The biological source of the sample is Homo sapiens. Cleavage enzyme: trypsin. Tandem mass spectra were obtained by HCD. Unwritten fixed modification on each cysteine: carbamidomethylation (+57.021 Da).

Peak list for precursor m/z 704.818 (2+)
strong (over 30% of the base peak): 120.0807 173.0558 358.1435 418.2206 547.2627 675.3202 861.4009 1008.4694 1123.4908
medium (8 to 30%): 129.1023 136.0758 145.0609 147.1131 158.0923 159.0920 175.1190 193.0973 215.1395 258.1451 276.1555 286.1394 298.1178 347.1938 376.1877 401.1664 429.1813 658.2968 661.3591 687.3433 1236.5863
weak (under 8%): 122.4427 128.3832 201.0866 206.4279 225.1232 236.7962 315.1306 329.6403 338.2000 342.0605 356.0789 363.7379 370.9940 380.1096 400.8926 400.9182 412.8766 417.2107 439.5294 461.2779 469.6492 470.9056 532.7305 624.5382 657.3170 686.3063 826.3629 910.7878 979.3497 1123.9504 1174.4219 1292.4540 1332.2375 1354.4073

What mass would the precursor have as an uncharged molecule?
The m/z less the proton mass (1.00728), all multiplied by 2, is 1407.621 Da.

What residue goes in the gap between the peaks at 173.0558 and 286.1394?
The two peaks differ by 113.0836; this matches leucine or isoleucine (L/I), residue mass 113.0841.

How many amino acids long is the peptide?
Peptide length = 10 residues.

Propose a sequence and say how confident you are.
#1 (carb)-ELDFWQEGWR: 99%

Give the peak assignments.
120.0807 [immonium F], 145.0609 [a1], 158.0923 [y1-NH3], 159.0920 [immonium W], 173.0558 [b1], 175.1190 [y1], 258.1451 [a2], 286.1394 [b2], 315.1306 [int(QEG)], 376.1877 [int(LDF)], 401.1664 [b3], 418.2206 [y3], 547.2627 [y4], 657.3170 [y5-H2O], 658.2968 [y5-NH3], 675.3202 [y5], 861.4009 [y6], 1008.4694 [y7], 1123.4908 [y8], 1236.5863 [y9]